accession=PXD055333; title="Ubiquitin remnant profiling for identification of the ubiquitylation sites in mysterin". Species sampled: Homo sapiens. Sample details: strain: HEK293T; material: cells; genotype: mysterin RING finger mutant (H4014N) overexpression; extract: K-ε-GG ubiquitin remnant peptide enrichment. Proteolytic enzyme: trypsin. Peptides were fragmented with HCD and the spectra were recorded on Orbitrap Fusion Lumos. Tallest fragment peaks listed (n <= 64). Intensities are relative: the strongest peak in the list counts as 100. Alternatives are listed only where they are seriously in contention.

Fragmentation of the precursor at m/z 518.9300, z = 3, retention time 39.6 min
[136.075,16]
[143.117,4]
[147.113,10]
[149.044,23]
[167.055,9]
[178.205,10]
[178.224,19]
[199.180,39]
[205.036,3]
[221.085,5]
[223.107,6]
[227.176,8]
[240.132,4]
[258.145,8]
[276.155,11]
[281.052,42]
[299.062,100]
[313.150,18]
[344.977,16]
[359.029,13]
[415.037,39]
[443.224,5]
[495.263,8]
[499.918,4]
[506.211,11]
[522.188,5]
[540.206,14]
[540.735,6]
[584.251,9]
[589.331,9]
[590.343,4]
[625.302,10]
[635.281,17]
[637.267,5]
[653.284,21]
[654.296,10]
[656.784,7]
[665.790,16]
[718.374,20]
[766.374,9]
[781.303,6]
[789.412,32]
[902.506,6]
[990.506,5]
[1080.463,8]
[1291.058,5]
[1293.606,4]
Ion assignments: 147.113 y1 +K | 276.155 y2 +E | 589.331 y4 +K(gg)A | 718.374 y5 +E | 789.412 y6 +A | 540.206 b5 | 653.284 b6 +I | 766.374 b7 +L | 258.145 y2-H2O | 635.281 b6-H2O | 443.224 int. AEK(gg)
Leading candidate: AEHDSILAEK(gg)AEK [99%]
Chemical formula: C65H107N19O25
Precursor mass error: -0.2 ppm
Intensity explained: 23%
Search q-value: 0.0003
Protein's organism: Homo sapiens
Neutral mass: 1553.768 Da